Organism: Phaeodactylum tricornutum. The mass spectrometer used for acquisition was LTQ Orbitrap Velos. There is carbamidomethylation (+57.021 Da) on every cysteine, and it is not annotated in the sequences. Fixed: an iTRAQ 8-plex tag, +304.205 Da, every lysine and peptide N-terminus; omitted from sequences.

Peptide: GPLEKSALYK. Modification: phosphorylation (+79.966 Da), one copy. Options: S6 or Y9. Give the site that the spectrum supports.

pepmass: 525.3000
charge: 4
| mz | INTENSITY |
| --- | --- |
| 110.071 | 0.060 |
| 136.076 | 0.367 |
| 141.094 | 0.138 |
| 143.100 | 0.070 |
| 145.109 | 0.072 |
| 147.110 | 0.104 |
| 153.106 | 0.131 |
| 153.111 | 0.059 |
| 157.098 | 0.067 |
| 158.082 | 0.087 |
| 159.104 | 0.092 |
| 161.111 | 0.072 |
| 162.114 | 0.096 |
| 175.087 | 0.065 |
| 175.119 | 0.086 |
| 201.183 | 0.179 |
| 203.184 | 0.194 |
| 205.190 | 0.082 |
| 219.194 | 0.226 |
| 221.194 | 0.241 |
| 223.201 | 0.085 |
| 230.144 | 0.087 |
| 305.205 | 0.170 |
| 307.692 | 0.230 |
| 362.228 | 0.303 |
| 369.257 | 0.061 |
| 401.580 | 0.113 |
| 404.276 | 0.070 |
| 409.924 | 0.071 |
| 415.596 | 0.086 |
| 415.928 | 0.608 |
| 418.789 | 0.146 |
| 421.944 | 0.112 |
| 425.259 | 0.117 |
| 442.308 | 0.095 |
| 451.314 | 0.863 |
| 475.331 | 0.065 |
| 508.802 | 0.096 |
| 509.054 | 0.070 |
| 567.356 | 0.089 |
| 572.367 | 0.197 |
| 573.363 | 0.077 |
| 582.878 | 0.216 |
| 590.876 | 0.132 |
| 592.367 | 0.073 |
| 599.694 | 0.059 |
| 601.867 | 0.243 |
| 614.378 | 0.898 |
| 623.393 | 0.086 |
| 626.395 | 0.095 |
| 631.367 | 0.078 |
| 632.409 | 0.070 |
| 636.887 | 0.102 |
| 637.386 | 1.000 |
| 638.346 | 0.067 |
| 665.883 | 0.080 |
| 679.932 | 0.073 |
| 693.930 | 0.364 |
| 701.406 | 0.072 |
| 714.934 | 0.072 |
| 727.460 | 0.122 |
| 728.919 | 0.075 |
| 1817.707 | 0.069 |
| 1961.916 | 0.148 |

Localization to S6 is in line with y2^2 at 307.692, y2 at 614.378 and y3 at 727.460; localization to Y9 is not. With the modification at S6, the peptide reads GPLEKS(+79.97)ALYK.

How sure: 0.99
Ion assignments: {"451.31": "y1 +K", "614.38": "y2 +Y", "307.69": "y2^2", "727.46": "y3 +L", "362.23": "b1 +G", "572.37": "b3 +PL", "701.41": "b4 +E", "567.36": "b5^2 +K", "714.93": "y7-H3PO4^2", "601.87": "b6-H3PO4^2", "637.39": "b7-H3PO4^2", "693.93": "b8-H3PO4^2", "136.08": "imm. Y", "305.21": "whole tag", "573.36": "b3+i"}